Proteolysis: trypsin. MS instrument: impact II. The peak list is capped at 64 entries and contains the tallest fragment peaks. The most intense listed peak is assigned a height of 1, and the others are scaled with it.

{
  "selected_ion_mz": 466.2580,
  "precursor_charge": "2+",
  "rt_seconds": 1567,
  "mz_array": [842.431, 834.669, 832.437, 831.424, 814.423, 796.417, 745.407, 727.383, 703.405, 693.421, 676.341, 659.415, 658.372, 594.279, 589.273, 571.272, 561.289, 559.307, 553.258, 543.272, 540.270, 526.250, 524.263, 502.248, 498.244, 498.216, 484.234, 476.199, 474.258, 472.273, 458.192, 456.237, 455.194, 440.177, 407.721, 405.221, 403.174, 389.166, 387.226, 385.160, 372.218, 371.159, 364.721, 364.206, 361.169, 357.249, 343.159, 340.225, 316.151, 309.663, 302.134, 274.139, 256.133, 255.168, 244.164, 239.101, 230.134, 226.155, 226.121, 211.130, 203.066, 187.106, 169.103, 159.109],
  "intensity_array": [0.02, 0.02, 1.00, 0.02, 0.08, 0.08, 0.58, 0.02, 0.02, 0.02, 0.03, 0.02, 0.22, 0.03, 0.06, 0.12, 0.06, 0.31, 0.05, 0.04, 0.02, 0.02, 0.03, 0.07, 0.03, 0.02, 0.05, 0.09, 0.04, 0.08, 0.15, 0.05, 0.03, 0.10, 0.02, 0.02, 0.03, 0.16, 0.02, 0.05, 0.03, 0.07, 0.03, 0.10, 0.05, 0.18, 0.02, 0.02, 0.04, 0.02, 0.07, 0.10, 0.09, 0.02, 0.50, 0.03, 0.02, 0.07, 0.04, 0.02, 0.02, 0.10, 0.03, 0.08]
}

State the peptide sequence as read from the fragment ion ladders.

Neutral precursor mass: 930.501 Da, from m/z 466.2580 at charge 2+.

Start at 19.018 (water plus a proton) and follow the y series from the C-terminus:
y2 244.164: +225.146 = perhaps K + P (order unknown)
y3 357.249: +113.085 = L/I
y4 472.273: +115.024 = D
y5 559.307: +87.034 = S
y6 658.372: +99.065 = V
y7 745.407: +87.035 = S
y8 832.437: +87.030 = S
Subtract the last y ion from the whole peptide (MH+): 99.07 = V

Here is the b series, read from the N-terminus and starting from a proton (1.007):
b ion 187.106: +186.099 = perhaps W, or S + V (order unknown)
b ion 274.139: +87.033 = S

Together the steps give VSSVSDL[gap 225.146], with each open stretch written as its mass. I and L are not distinguished.

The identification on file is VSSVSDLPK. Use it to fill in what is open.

225.146 Da is PK, whose residues add up to 225.148.
Calculated mass 930.502 Da; observed 930.501 Da.

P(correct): 99%
Identified fragments:
- 244.164: y2
- 357.249: y3
- 472.273: y4
- 559.307: y5
- 658.372: y6
- 745.407: y7
- 832.437: y8
- 187.106: b2
- 274.139: b3
- 226.155: y2-H2O
- 340.225: y3-NH3
- 364.206: y7-H2O^2
- 814.423: y8-H2O
- 407.721: y8-H2O^2
- 203.066: internal-SD
- 302.134: internal-VSD
- 316.151: internal-SDL
- 361.169: internal-SSVS
- 389.166: internal-SVSD